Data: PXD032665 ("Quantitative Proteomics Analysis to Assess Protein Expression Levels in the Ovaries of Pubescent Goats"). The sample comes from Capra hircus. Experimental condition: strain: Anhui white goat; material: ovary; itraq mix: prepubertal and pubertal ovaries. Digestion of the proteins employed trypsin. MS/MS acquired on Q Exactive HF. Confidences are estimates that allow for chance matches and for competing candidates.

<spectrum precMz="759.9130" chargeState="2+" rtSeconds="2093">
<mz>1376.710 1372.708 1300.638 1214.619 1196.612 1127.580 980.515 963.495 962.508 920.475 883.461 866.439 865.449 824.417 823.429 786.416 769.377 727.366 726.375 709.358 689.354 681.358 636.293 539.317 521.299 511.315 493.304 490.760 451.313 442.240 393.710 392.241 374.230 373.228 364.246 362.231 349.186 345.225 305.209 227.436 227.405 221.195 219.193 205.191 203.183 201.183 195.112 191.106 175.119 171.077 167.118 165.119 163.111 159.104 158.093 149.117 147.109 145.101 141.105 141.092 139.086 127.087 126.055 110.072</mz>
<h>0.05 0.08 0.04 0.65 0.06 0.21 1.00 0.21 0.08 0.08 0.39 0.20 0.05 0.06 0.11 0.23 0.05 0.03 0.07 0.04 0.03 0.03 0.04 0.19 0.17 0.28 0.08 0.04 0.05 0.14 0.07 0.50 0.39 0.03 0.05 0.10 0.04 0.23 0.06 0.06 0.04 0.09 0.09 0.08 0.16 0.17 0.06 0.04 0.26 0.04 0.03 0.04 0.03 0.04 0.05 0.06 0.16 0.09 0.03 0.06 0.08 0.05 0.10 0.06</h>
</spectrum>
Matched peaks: y1 at 175.119; y3 at 345.225; y7 at 689.354; y8 at 786.416; y8++ at 393.710; y9 at 883.461; y9++ at 442.240; y10 at 980.515; y10++ at 490.760; y11 at 1127.580; b1 at 392.241; b2 at 539.317; y1-NH3 at 158.093; y8-NH3 at 769.377; y9-H2O at 865.449; y9-NH3 at 866.439; y10-H2O at 962.508; y10-NH3 at 963.495; b2-H2O at 521.299; a1 at 364.246; a2 at 511.315; int PP-CO at 167.118; int PP at 195.112; int PPPG at 349.186
Proposed sequence: (+304.21)-SFPPPGSAEGLR
Est. probability: 99%
Mods: an iTRAQ 8-plex tag on the N-terminus
Precursor mass error: -2.0 ppm
Explained intensity: 56%
Bonds covered: 7 of 11
From protein: Methylosome subunit pICln (CLNS1A, A0A452FNF7)
Stretches of unproven order: G6-E9, G10-L11